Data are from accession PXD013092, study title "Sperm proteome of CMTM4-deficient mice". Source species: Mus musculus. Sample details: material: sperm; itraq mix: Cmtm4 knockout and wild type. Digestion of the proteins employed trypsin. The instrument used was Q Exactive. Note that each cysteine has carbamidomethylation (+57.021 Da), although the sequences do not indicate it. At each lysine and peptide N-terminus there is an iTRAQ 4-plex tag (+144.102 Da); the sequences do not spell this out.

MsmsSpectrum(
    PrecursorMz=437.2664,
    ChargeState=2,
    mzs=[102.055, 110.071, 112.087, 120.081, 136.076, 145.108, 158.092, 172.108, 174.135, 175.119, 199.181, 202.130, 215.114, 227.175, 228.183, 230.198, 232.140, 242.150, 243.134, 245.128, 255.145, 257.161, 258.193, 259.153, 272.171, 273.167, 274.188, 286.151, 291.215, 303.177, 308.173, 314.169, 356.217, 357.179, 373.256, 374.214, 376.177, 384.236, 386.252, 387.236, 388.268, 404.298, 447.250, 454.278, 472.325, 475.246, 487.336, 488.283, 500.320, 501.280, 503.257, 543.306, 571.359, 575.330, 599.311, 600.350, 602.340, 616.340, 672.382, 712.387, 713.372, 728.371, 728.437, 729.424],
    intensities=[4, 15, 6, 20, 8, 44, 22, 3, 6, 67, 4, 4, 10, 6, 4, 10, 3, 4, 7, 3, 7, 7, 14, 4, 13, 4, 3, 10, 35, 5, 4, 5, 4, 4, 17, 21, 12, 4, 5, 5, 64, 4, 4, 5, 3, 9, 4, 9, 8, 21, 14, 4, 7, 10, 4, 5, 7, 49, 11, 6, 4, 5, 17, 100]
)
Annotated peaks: 175.119 y1 +R; 232.140 y2 +G; 303.177 y3 +A; 374.214 y4 +A; 503.257 y5 +E; 616.340 y6 +L; 258.193 b1 +L; 500.320 b3 +LE; 571.359 b4 +A; 158.092 y1-NH3; 215.114 y2-NH3; 286.151 y3-NH3; 599.311 y6-NH3; 230.198 a1; 472.325 a3; 314.169 internal-LEA; 102.055 imm E; 112.087 imm R-NH3; 145.108 intact tag
Call: LLEAAGR
Posterior probability: 0.99
Could also be: -
Molecular formula: C35[13C]3H68N11[15N]O11 | Backbone bonds with an ion: 6 of 6 | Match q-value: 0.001 | Protein match: Cation channel sperm-associated targeting subunit tau (C2cd6, A0A5F8MPU3) | Neutral mass: 872.518 Da